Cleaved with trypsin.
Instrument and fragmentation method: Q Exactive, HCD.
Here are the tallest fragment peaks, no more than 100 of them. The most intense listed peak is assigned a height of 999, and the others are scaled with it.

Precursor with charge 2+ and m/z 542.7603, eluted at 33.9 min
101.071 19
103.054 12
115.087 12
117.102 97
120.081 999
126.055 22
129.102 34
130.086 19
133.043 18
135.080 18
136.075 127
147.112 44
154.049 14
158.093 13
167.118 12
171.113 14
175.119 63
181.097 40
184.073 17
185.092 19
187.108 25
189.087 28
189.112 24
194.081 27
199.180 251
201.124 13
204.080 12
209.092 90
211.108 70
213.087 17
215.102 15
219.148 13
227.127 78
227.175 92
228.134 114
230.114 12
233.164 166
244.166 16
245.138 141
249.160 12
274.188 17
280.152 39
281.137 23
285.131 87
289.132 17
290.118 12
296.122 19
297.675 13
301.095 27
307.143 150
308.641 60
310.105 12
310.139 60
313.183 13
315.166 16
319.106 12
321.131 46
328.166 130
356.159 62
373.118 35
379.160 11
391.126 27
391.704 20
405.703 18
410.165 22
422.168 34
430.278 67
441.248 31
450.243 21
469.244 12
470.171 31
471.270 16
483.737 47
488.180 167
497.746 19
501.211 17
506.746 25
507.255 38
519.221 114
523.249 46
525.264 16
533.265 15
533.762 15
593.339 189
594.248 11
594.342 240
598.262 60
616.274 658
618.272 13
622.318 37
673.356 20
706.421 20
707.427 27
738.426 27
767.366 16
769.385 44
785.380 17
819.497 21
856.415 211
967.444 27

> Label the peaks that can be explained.
y_1 147.112; y_2 307.143; y_3 422.168; y_4 519.221; y_5 616.274; y_5^2 308.641; b_2 209.092; b_3 356.159; b_4 469.244; y_1-18 129.102; y_1-17 130.086; y_2-18 289.132; y_2-17 290.118; y_4-18 501.211; y_5-18 598.262; a_2 181.097; a_3 328.166; a_4 441.248; internal PD-28 185.092; internal PD 213.087; internal PPD 310.139; internal PDC(cam) 373.118; internal PPDC(cam) 470.171; immonium Q 101.071; immonium F 120.081; immonium C(cam) 133.043

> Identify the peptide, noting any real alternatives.
(pyro)-QPFLPPDC(cam)K [99%]

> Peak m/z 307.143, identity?
m/z 307.143 is due to y_2, that is, the last 2 residues (CK), charge 1+.

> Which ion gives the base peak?
The peak at m/z 120.081 is assigned to immonium F, which represents the immonium ion of phenylalanine.

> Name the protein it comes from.
trypsin (habp2, A0A1S3N3C0), residues 147 to 155.

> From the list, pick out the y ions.
y1, y2, y3, y4 and y5.